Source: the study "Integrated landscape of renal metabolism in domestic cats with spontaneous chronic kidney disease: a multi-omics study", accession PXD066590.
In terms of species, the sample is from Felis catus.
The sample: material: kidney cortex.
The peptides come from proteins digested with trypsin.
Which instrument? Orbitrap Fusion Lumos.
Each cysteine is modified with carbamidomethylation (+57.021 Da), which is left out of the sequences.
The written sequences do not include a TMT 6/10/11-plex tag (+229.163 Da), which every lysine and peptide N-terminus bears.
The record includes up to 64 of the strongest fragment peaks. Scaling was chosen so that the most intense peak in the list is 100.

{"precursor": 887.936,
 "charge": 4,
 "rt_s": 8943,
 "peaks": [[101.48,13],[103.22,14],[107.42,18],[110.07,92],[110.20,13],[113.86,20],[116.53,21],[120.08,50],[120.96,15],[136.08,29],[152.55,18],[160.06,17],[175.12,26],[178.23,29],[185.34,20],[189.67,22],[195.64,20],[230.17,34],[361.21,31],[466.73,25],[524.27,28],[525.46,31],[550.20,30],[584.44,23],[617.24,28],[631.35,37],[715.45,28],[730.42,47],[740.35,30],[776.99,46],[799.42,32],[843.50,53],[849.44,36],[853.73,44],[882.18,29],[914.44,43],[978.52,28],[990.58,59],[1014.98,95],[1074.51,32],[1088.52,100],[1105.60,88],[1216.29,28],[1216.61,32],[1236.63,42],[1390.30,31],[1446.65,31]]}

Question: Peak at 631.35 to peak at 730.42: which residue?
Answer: Observed 99.07, residue mass 99.07, matched to valine (V).

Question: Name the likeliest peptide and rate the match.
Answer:
  MYPIDFEKDDDSNFHMDFIVAASNLR - firm

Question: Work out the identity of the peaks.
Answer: {"175.12": "y1+", "631.35": "y6+", "730.42": "y7+", "843.50": "y8+", "990.58": "y9+", "1105.60": "y10+", "1236.63": "y11+", "361.21": "b1+", "524.27": "b2+", "849.44": "b5+", "799.42": "b9++", "914.44": "b11++", "1014.98": "b13++", "1088.52": "b14++", "853.73": "b17+++", "110.07": "H immonium", "120.08": "F immonium", "136.08": "Y immonium", "230.17": "whole tag"}

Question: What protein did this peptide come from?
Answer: Ubiquitin-like modifier-activating enzyme 1 (UBA1, A0ABI7WAR7), residues 858 to 883.

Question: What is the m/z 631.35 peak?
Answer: At m/z 631.35 the ion is y6+, which denotes the last 6 residues (AASNLR), charge 1+.

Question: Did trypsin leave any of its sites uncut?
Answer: 1; cleavage was missed after K8.

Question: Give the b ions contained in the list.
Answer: b1, b2, b5, b9, b11, b13, b14 and b17.